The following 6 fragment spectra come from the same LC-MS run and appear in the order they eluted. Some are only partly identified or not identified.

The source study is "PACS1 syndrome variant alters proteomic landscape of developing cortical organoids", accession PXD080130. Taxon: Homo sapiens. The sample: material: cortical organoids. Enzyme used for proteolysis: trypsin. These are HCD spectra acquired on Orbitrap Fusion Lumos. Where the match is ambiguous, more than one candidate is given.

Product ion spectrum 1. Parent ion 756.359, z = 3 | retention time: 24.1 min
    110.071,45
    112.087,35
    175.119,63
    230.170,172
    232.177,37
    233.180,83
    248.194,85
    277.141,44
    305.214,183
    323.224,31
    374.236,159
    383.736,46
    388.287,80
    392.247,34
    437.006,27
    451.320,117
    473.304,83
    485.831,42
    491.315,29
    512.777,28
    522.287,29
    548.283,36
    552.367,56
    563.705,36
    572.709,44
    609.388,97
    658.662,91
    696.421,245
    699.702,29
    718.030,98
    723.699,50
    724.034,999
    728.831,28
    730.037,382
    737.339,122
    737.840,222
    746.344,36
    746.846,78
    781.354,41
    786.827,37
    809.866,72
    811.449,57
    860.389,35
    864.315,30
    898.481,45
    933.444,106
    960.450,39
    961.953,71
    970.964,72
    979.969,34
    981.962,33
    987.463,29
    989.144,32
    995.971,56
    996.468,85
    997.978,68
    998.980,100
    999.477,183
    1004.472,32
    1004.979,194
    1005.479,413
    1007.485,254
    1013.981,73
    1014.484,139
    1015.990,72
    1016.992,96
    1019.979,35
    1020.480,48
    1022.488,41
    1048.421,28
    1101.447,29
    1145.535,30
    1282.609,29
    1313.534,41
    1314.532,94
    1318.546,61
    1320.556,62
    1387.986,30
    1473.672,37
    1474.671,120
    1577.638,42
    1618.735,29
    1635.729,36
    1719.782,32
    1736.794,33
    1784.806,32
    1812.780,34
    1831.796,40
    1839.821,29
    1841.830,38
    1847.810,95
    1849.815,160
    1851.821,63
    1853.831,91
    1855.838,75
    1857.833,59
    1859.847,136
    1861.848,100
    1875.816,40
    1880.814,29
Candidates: {"(+304.21)-S(+79.97)VHREESC(+57.02)SDSGTK(+304.21)": "90%"}
Calculated monoisotopic mass: 2266.0546 Da | From protein: Calmodulin-regulated spectrin-associated protein 1 (CAMSAP1, Q5T5Y3)
Matched peaks:
| m/z | ion |
|---|---|
| 451.320 | y1 |
| 552.367 | y2 |
| 609.388 | y3 |
| 696.421 | y4 |
| 811.449 | y5 |
| 898.481 | y6 |
| 1145.535 | y8 |
| 473.304 | b2-H3PO4 |
| 383.736 | b4-H3PO4^2 |
| 512.777 | b6-H3PO4^2 |
| 1473.672 | b10-H3PO4 |
| 737.339 | b10-H3PO4^2 |
| 723.699 | precursor-H3PO4^3 |
| 110.071 | Imm-H |
| 112.087 | Imm-R-NH3 |
| 305.214 | intact tag |

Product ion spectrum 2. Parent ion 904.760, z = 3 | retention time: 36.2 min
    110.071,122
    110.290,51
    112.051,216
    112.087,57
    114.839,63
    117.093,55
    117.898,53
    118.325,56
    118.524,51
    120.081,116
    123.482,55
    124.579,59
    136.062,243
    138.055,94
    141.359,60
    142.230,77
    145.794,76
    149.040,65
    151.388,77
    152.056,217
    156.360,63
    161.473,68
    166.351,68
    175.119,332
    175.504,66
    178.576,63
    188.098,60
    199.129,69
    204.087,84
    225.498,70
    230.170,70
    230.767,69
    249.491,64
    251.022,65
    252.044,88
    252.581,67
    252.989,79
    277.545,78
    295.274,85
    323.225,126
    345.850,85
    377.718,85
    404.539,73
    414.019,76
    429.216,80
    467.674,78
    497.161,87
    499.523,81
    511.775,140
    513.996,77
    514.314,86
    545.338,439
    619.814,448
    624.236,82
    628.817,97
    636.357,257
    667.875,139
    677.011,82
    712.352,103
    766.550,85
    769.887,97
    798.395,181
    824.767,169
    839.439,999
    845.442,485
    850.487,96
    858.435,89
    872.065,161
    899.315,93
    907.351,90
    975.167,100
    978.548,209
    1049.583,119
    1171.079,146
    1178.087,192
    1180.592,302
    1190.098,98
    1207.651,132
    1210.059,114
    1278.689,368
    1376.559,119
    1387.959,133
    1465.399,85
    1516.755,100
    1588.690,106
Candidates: {"(+304.21)-S(+79.97)HSRQAS(+79.97)TDAGTAGALTPQHVR": "40%", "(+304.21)-SHS(+79.97)RQAS(+79.97)TDAGTAGALTPQHVR": "20%", "(+304.21)-S(+79.97)HSRQAST(+79.97)DAGTAGALTPQHVR": "15%", "(+304.21)-SHS(+79.97)RQAST(+79.97)DAGTAGALTPQHVR": "5%", "something else": "20%"}
From protein: Transcriptional coactivator YAP1 (YAP1, P46937)
Matched peaks (top candidate):
| m/z | ion |
|---|---|
| 175.119 | y1 |
| 636.357 | y5 |
| 850.487 | y7 |
| 978.548 | y9 |
| 1049.583 | y10 |
| 1207.651 | y12 |
| 1278.689 | y13 |
| 377.718 | b4-H3PO4^2 |
| 110.071 | Imm-H |
| 112.087 | Imm-R-NH3 |

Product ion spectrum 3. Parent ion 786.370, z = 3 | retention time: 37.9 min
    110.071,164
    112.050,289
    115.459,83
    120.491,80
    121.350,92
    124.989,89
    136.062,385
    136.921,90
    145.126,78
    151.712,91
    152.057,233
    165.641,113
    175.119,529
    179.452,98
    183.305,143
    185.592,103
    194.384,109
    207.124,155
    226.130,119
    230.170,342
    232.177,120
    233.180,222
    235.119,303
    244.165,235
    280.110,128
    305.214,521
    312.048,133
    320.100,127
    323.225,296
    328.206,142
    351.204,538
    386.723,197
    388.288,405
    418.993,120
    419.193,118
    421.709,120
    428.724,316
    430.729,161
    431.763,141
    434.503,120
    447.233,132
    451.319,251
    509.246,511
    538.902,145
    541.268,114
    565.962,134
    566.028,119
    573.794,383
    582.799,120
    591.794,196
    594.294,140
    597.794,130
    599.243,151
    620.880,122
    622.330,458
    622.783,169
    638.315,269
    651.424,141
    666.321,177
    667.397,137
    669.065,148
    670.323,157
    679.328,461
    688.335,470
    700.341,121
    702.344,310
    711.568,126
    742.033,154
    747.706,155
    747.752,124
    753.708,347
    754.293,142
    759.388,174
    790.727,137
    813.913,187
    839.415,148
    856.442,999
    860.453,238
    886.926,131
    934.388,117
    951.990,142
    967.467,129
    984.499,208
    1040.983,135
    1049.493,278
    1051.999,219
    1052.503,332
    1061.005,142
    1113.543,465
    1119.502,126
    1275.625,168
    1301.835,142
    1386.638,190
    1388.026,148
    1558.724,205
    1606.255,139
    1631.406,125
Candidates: {"(+304.21)-GRNS(+79.97)ATSADEQPHIGNYR": "99%"}
Calculated monoisotopic mass: 2356.0882 Da | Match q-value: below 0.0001 | From protein: Serine/threonine-protein kinase MARK2 (MARK2, Q7KZI7)
Matched peaks:
| m/z | ion |
|---|---|
| 175.119 | y1 |
| 509.246 | y4 |
| 622.330 | y5 |
| 759.388 | y6 |
| 856.442 | y7 |
| 428.724 | y7^2 |
| 984.499 | y8 |
| 1113.543 | y9 |
| 1386.638 | y12 |
| 1558.724 | y14 |
| 622.783 | b9^2 |
| 839.415 | y7-NH3 |
| 967.467 | y8-NH3 |
| 351.204 | b4-H3PO4^2 |
| 386.723 | b5-H3PO4^2 |
| 573.794 | b9-H3PO4^2 |
| 1275.625 | b10-H3PO4 |
| 638.315 | b10-H3PO4^2 |
| 702.344 | b11-H3PO4^2 |
| 753.708 | precursor-H3PO4^3 |
| 110.071 | Imm-H |
| 305.214 | intact tag |

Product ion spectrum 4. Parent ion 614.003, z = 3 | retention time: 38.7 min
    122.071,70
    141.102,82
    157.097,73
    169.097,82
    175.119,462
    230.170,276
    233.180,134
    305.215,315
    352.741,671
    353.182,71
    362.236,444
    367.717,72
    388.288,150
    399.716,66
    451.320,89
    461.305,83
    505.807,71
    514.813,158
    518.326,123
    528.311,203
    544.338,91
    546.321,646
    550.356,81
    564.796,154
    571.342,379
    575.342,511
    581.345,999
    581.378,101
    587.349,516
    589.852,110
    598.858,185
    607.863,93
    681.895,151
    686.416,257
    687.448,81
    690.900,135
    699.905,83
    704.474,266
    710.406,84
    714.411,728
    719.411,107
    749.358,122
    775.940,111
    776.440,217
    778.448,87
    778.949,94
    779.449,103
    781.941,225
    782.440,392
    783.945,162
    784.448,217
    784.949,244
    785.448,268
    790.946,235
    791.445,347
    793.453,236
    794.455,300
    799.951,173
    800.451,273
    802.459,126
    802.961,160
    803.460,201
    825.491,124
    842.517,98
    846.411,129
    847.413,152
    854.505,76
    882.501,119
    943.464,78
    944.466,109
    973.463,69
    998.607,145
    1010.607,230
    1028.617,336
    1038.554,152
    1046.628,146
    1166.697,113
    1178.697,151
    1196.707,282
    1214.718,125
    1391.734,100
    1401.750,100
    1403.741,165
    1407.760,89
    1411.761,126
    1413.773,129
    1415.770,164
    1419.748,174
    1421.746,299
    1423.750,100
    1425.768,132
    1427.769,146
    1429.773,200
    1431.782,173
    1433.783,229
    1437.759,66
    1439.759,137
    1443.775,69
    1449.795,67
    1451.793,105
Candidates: {"(+304.21)-GPSPAPASS(+79.97)PK(+304.21)R": "80%", "(+304.21)-GPSPAPAS(+79.97)SPK(+304.21)R": "20%"}
From protein: Splicing factor, arginine/serine-rich 19 (SCAF1, Q9H7N4)
Matched peaks (top candidate):
| m/z | ion |
|---|---|
| 175.119 | y1 |
| 704.474 | y3 |
| 352.741 | y3^2 |
| 362.236 | b1 |
| 546.321 | b3 |
| 714.411 | b5 |
| 882.501 | b7 |
| 687.448 | y3-NH3 |
| 1028.617 | y7-H3PO4 |
| 514.813 | y7-H3PO4^2 |
| 1196.707 | y9-H3PO4 |
| 598.858 | y9-H3PO4^2 |
| 690.900 | y11-H3PO4^2 |
| 528.311 | b3-H2O |
| 793.453 | b6-H2O |
| 1038.554 | b9-H3PO4 |
| 518.326 | a3 |
| 686.416 | a5 |
| 854.505 | a7 |
| 581.345 | precursor-H3PO4^3 |
| 353.182 | int(PSPA) |
| 305.215 | intact tag |

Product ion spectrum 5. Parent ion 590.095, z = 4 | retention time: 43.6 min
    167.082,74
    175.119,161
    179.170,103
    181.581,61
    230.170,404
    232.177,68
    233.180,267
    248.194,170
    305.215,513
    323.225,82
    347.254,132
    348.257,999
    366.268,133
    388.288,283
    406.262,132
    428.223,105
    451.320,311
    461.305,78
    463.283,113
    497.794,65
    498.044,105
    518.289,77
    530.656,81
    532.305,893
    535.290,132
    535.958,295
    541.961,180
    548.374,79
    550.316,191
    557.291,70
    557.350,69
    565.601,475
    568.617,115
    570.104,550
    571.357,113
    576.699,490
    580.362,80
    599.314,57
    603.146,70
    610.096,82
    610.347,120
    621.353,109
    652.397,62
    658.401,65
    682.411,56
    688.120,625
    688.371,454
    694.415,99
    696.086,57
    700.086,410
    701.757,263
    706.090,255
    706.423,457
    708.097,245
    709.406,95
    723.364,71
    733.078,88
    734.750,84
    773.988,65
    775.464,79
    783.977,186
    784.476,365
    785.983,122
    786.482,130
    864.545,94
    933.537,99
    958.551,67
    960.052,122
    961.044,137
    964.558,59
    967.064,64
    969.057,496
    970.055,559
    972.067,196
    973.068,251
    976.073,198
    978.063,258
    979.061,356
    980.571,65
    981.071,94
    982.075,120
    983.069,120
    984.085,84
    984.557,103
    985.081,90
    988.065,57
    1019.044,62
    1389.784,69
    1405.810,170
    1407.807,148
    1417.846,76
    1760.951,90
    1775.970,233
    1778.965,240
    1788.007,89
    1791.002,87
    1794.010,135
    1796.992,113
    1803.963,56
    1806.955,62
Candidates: {"(+304.21)-TGS(+79.97)PGK(+304.21)K(+304.21)EEK(+304.21)": "99%"}
Calculated monoisotopic mass: 2356.3510 Da | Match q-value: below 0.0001 | From protein: AT-rich interactive domain-containing protein 4B (ARID4B, Q4LE39)
Matched peaks:
| m/z | ion |
|---|---|
| 451.320 | y1 |
| 580.362 | y2 |
| 709.406 | y3 |
| 571.357 | y4^2 |
| 864.545 | y7^2 |
| 576.699 | y7^3 |
| 406.262 | b1 |
| 463.283 | b2 |
| 532.305 | b3-H3PO4 |
| 565.601 | precursor-H3PO4^4 |
| 305.215 | intact tag |

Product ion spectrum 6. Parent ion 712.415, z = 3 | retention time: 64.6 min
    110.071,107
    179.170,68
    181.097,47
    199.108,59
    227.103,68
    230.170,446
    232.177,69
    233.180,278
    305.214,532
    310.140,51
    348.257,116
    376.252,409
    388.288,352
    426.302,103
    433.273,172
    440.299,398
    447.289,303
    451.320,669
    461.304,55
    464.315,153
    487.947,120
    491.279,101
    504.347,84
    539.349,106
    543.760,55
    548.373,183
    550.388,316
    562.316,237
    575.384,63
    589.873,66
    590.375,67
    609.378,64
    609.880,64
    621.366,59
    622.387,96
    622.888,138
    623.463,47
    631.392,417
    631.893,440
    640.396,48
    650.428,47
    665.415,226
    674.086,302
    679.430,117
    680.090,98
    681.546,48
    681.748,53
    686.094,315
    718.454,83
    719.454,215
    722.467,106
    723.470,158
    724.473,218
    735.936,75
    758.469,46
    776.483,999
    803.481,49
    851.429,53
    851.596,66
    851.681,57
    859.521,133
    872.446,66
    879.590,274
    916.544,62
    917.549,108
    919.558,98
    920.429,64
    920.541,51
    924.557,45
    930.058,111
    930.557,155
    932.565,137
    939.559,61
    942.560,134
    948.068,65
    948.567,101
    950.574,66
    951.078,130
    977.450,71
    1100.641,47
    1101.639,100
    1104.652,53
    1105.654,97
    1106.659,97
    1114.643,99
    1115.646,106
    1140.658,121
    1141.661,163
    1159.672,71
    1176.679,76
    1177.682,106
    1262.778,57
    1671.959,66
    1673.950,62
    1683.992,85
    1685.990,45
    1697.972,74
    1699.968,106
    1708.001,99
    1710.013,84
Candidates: {"(+304.21)-AAK(+304.21)PTTT(+79.97)PEVK(+304.21)": "98%"}
Calculated monoisotopic mass: 2134.2221 Da | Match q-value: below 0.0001 | From protein: Microtubule-associated protein 1B (MAP1B, P46821)
Matched peaks:
| m/z | ion |
|---|---|
| 451.320 | y1 |
| 550.388 | y2 |
| 679.430 | y3 |
| 776.483 | y4 |
| 376.252 | b1 |
| 447.289 | b2 |
| 879.590 | b3 |
| 440.299 | b3^2 |
| 539.349 | b5^2 |
| 589.873 | b6^2 |
| 758.469 | y4-H2O |
| 859.521 | y5-H3PO4 |
| 631.392 | b7-H3PO4^2 |
| 348.257 | a1 |
| 851.596 | a3 |
| 305.214 | intact tag |
| 590.375 | b6^2 M+1 |
| 631.893 | b7-H3PO4^2 M+1 |